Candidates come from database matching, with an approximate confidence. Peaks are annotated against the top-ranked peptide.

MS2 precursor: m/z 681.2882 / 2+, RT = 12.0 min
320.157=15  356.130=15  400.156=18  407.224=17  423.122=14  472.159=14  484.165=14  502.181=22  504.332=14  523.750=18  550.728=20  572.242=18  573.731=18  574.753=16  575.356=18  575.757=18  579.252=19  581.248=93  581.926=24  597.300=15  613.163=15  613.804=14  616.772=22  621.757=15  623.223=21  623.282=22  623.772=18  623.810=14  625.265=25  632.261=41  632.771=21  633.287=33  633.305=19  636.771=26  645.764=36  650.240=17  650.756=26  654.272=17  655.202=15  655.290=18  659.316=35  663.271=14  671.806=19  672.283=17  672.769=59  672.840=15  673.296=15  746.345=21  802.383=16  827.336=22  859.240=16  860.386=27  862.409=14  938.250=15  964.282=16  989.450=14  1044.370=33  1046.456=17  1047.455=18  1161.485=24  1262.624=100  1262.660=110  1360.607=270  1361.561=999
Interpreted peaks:
- b5-H2O, 484.165
- b5, 502.181
- y9-H2O^2, 572.242
- y9^2, 581.248
- y10-H2O^2, 636.771
- y10^2, 645.764
- precursor-H2O^2, 672.283
- precursor-NH3^2, 672.769
- y5, 746.345
- b7, 859.240
- y6, 860.386
- y7, 989.450
- y8, 1046.456
- y8 13C, 1047.455
- y9, 1161.485
- precursor, 1361.561
Suggested sequence: AEDGENY[Phospho]DIKK
P(correct): 90%
Next best: none
Theoretical neutral mass: 1360.5548 Da
Mass error: +5.2 ppm
Share of listed intensity explained: 51%
Backbone bonds with an ion: 7 of 10
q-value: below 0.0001
From protein: Tubulin-specific chaperone A (TBCA, O75347)
Organism: Homo sapiens
Measured neutral mass: 1360.562 Da

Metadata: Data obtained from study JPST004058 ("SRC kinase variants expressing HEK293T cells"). Sample source (organism): Homo sapiens. Experimental condition: strain: HEK293T; material: cell lysate; extract: TiO2 phosphopeptide enrichment. Digest: trypsin.